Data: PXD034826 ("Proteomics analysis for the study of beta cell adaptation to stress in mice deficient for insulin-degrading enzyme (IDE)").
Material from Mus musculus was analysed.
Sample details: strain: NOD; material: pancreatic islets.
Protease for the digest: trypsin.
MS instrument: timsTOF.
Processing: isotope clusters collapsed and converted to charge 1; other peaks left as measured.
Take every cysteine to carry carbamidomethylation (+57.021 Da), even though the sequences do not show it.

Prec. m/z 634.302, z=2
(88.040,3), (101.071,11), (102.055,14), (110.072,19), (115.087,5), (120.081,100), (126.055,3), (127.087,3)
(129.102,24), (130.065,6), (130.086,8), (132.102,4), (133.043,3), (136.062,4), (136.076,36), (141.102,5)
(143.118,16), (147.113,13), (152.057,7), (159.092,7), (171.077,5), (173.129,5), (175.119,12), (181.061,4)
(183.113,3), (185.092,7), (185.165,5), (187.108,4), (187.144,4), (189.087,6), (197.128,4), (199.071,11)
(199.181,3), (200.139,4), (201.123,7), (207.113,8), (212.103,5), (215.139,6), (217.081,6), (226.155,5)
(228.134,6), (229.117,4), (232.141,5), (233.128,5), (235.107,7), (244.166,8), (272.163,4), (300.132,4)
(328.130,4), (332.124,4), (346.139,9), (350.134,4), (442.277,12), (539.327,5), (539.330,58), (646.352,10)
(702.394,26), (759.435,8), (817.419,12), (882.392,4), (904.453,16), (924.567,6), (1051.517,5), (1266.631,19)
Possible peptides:
#1 ESFSDYPPLGR (very high, 99%)
Monoisotopic mass: 1266.5881 Da
Matched intensity: 55%
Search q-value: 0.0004
Neutral mass: 1266.589 Da
Identified fragments: imm(F) = 120.081 | y5 = 539.330 | imm(Y) = 136.076 | y6 = 702.394 | y8 = 904.453 | a1 = 102.055 | y1 = 175.119 | y7 = 817.419 | y4 = 442.277 | b2-H2O = 199.071 | b3-H2O = 346.139 | internal SF-CO = 207.113 | internal SF = 235.107 | b2 = 217.081 | a2 = 189.087 | y2 = 232.141 | y9 = 1051.517 | internal FSD = 350.134 | internal FSD-H2O = 332.124 | imm(D) = 88.040